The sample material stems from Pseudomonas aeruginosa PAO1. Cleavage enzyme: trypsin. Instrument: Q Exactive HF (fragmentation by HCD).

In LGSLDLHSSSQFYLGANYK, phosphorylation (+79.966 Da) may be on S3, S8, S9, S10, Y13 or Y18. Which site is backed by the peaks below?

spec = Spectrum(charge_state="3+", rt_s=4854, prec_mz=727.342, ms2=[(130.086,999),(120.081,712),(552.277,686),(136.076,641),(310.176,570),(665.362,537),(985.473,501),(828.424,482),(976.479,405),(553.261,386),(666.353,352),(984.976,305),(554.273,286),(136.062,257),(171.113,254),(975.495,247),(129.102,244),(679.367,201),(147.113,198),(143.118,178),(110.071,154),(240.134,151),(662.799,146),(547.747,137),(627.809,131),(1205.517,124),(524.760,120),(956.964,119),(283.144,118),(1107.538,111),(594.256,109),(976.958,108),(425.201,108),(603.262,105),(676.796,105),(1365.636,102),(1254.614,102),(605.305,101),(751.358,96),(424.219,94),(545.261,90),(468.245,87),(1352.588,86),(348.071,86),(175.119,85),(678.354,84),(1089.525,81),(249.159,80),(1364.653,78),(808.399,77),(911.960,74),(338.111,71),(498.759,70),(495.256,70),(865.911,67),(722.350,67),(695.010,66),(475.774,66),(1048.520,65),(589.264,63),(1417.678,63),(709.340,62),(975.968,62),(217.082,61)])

The modification lies on S3, hence LGS[Phospho]LDLHSSSQFYLGANYK. The fragment evidence, b(3) at 338.111, y(13)^2 at 751.358 and y(12) at 1364.653, agrees with S3 but not with S8. b(3) at 338.111, y(13)^2 at 751.358 and y(12) at 1364.653: consistent with S3, not with S9. The signal assigned to b(3) at 338.111, y(13)^2 at 751.358 and y(12) at 1364.653 is compatible with S3 and not with S10.

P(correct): 0.98
Fragment ions: 110.071 [immonium H], 120.081 [immonium F], 129.102 [y(1)-H2O], 130.086 [y(1)-NH3], 136.076 [immonium Y], 143.118 [a(2)], 147.113 [y(1)], 171.113 [b(2)], 240.134 [b(3)-H3PO4], 310.176 [y(2)], 338.111 [b(3)], 424.219 [y(3)], 468.245 [b(5)-H3PO4], 495.256 [y(4)], 552.277 [y(5)], 554.273 [b(11)-H3PO4^2], 594.256 [b(11)-H2O^2], 603.262 [b(11)^2], 627.809 [b(12)-H3PO4^2], 665.362 [y(6)], 676.796 [b(12)^2], 709.340 [b(13)-H3PO4^2], 751.358 [y(13)^2], 828.424 [y(7)], 975.495 [y(8)], 984.976 [y(18)-H3PO4^2], 985.473 [y(18)-H3PO4^2 13C], 1107.538 [b(11)-H3PO4], 1205.517 [b(11)], 1254.614 [b(12)-H3PO4], 1352.588 [b(12)], 1364.653 [y(12)], 1417.678 [b(13)-H3PO4]